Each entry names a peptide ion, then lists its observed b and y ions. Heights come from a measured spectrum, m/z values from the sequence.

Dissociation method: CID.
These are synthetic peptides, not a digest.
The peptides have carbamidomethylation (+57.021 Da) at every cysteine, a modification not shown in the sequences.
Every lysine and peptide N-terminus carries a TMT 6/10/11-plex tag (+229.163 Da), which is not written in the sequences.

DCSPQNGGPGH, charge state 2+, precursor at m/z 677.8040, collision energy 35
213.098	4	y2
269.622	1	y6^2
310.151	42	y3
345.197	22	b1
367.172	22	y4
424.194	30	y5
505.228	16	b2
538.237	21	y6
592.260	55	b3
666.295	1	y7
689.313	2	b4
763.348	25	y8
817.371	41	b5
850.380	5	y9
931.414	49	b6
988.436	39	b7
1010.411	11	y10
1045.457	100	b8
1142.510	1	b9
1199.531	59	b10

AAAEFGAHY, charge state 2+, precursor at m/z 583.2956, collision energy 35
301.207	8	b1
319.140	21	y2
372.244	2	b2
390.177	2	y3
443.282	3	b3
447.199	3	y4
492.759	62	b8^2
572.324	19	b4
594.267	9	y5
719.393	7	b5
776.414	19	b6
794.347	1	y7
847.451	100	b7
865.384	1	y8

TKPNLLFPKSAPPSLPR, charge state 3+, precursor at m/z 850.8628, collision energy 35
272.172	2	y2
331.218	2	b1
344.742	1	b2^2
385.256	5	y3
450.289	6	b4^2
506.831	27	b5^2
563.373	48	b6^2
569.341	5	y5
591.364	1	y9^2
636.908	28	b7^2
639.890	100	y10^2
666.393	34	y6
685.434	4	b8^2
688.476	16	b2
713.424	27	y11^2
737.430	10	y7
769.966	6	y12^2
785.529	10	b3
824.462	32	y8
826.508	18	y13^2
864.063	10	b9^2
883.530	2	y14^2
899.571	7	b4
907.579	21	b10^2
932.056	28	y15^2
943.098	46	b11^2
991.624	4	b12^2
1012.656	7	b5
1083.666	11	b14^2
1110.685	6	y16^2
1125.740	23	b6
1140.208	18	b15^2
1181.720	4	y9
1188.735	22	b16^2
1272.808	28	b7
1278.773	35	y10
1425.842	10	y11
1538.926	2	y12
1652.010	1	y13
1863.105	2	y15

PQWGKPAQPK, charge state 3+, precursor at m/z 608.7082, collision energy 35
188.642	3	y1^2
301.197	3	y3^2
376.276	13	y1
385.242	1	y5^2
455.282	13	b2
473.328	67	y2
528.324	100	b5^2
563.871	8	y6^2
576.850	38	b6^2
592.382	22	y7^2
601.387	5	y3
612.369	8	b7^2
641.361	9	b3
672.424	4	y4
676.398	71	b8^2
685.421	18	y8^2
698.382	4	b4
724.924	3	b9^2
749.451	6	y9^2
769.477	54	y5
1055.640	5	b5
1183.756	1	y7
1351.789	3	b8

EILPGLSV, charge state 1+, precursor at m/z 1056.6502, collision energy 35
359.213	17	b1
472.277	41	y5
585.361	100	y6
682.434	3	b4
739.455	11	b5
852.539	41	b6
939.571	23	b7

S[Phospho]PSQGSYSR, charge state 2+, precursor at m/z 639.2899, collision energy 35
262.151	2	y2
397.169	43	b1
425.214	3	y3
494.221	2	b2
512.246	3	y4
569.268	13	y5
581.253	51	b3
697.326	7	y6
709.312	3	b4
766.333	4	b5
784.358	2	y7
881.411	100	y8
1103.461	1	b8

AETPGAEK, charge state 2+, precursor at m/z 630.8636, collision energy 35
301.207	15	b1
365.718	2	y5^2
376.276	32	y1
416.242	3	y6^2
430.250	60	b2
505.318	11	y2
531.298	59	b3
576.355	8	y3
633.377	2	y4
685.372	5	b5
730.430	100	y5
756.409	9	b6
831.477	36	y6
885.452	21	b7
960.520	12	y7

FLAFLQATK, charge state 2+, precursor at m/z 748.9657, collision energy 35
376.276	40	y1
377.239	67	b1
477.323	49	y2
490.323	71	b2
504.308	2	y7^2
548.361	69	y3
560.850	5	y8^2
561.360	100	b3
676.419	71	y4
708.428	98	b4
789.503	78	y5
821.512	68	b5
936.572	83	y6
949.571	56	b6
1007.609	83	y7
1020.608	36	b7
1120.693	54	y8
1121.656	38	b8